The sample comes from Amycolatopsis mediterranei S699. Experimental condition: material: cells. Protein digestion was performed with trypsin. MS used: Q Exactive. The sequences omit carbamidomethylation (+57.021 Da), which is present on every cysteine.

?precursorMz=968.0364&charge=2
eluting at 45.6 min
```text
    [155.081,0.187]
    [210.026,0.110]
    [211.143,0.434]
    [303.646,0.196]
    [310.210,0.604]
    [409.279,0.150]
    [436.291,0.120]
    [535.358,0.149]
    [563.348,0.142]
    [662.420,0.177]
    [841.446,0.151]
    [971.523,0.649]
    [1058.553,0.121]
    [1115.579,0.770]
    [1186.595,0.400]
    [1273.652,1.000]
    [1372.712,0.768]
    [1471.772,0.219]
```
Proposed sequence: GPVPLVVSAGSPTSLAAQAGR 90%
Formula: C84H143N25O27
Monoisotopic mass: 1934.0585 Da
Precursor mass error: -0.1 ppm
Matched intensity: 91%
Backbone bonds with an ion: 8 of 20
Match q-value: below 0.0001
Protein match: 6-deoxyerythronolide-B synthase (RAM_03175, A0A9R0NRA2)
Neutral mass: 1934.058 Da
Order not shown by the fragments: G1-P2, V3-L5, P12-R21
Fragment ions:
ion	m/z
y10	971.523
y11	1058.553
y12	1115.579
y13	1186.595
y14	1273.652
y15	1372.712
y16	1471.772
b2	155.081
b6	563.348
b7	662.420
a6	535.358
internal-PL	211.143
internal-VPL	310.210
internal-VPLV	409.279